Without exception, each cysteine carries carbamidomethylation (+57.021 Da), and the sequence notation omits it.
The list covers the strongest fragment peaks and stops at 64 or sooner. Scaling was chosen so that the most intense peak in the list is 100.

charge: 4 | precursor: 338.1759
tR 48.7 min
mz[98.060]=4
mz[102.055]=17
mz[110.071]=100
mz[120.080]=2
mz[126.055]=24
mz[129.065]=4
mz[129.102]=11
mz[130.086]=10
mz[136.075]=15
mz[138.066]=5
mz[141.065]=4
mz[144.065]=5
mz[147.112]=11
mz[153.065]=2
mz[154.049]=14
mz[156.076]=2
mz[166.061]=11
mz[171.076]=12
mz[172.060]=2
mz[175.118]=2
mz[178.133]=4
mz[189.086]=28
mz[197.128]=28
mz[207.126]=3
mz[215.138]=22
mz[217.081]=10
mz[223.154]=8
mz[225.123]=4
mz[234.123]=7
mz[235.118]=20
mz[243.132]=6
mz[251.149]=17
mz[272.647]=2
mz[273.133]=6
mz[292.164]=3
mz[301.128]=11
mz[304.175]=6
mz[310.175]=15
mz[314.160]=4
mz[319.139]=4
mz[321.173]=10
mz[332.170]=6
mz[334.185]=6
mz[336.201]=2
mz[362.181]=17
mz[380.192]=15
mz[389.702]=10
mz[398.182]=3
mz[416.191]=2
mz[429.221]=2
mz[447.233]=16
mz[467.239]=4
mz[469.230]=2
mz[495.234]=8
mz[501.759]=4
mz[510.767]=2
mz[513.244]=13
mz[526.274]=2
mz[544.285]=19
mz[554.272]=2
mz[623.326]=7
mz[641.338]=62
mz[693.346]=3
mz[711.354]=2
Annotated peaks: y1 +K 147.112, y2 +Y 310.175, y3 +H 447.233, y4 +P 544.285, y4^2+ 272.647, y5 +P 641.338, y5^2+ 321.173, y6^2+ +H 389.702, y8^2+ +EL 510.767, b2 +SE 217.081, y1-18 129.102, y1-17 130.086, y2-18 292.164, y3-18 429.221, y4-18 526.274, y8-18^2+ 501.759, a2 189.086, int EL-28 215.138, int LH-28 223.154, int EL-18 225.123, int HP 235.118, int EL 243.132, int LH 251.149, int HY-28 273.133, int HY 301.128, int HPP 332.170, int ELH-18 362.181, int ELH 380.192, int PHY 398.182, int HPPH 469.230, int PPHY 495.234, imm(E) 102.055, imm(H) 110.071, imm(Y) 136.075
Rank 1: SELELHPPHYK
Est. probability: 99%
Modifications: none
Calculated monoisotopic mass: 1348.6776 Da
Mass error: -2.3 ppm
Matched intensity: 73%
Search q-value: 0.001
Peptide ends: one end was not made by the enzyme

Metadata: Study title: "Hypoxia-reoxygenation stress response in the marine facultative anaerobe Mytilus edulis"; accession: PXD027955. This sample is of Mytilus edulis origin. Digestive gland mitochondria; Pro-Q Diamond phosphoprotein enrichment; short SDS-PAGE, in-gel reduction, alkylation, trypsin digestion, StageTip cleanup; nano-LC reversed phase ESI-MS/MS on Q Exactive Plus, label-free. Sample details: material: digestive gland mitochondria; extract: phosphoprotein enrichment; treatment: normoxic control. Digestion: trypsin.